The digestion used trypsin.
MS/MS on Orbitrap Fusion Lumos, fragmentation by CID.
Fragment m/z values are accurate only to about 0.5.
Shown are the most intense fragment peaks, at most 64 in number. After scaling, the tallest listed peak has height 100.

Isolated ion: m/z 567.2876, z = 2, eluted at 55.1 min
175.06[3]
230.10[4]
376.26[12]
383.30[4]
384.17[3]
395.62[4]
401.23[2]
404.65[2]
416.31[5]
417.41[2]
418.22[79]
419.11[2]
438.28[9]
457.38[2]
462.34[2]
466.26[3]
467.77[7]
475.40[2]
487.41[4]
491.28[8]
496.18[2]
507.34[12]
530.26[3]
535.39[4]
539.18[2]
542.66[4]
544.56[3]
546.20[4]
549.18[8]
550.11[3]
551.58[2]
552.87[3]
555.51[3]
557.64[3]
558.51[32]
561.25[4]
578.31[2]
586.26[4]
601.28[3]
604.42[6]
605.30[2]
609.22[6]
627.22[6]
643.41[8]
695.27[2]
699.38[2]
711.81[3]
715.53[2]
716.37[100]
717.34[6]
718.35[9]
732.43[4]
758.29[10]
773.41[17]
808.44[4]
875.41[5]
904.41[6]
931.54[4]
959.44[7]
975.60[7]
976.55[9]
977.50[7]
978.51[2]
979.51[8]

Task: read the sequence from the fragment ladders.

A neutral mass of 1132.561 Da follows from the precursor at m/z 567.2876 with charge 2+.

y ladder (C-terminus first), start = water + proton (19.018):
y1 175.06: +156.04 = R
y3 418.22: +243.16 = a gap, perhaps D + Q, or E + N, or G + W, or R + S
y? 718.35: +300.13 = a gap, perhaps H + Y, or N + W
What remains between the final y ion and the whole peptide (MH+)? 415.22 = W with the terminal +229.16

From the N-terminus, the b series, with one proton (1.007) as its origin:
b1 416.31: +415.30 = W with the terminal +229.16
b2 487.41: +71.10 = A
b3 601.28: +113.87 = N
b4 716.37: +115.09 = D
b5 773.41: +57.04 = G
b6 959.44: +186.03 = W
What remains between the final b ion and the whole peptide (MH+, less water)? 156.12 = R

The spectrum is assigned to (+229.16)-WANDGWR, calculated mass 1132.562 Da.

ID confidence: 95%
Marked peaks:
- y1, 175.06
- y3, 418.22
- y6, 718.35
- b1, 416.31
- b2, 487.41
- b3, 601.28
- b4, 716.37
- b5, 773.41
- b6, 959.44
- y3-NH3, 401.23
- b4-NH3, 699.38
- prec-H2O^2, 558.51
- b1 isotope, 417.41
- y3 isotope, 419.11
- b4 isotope, 717.34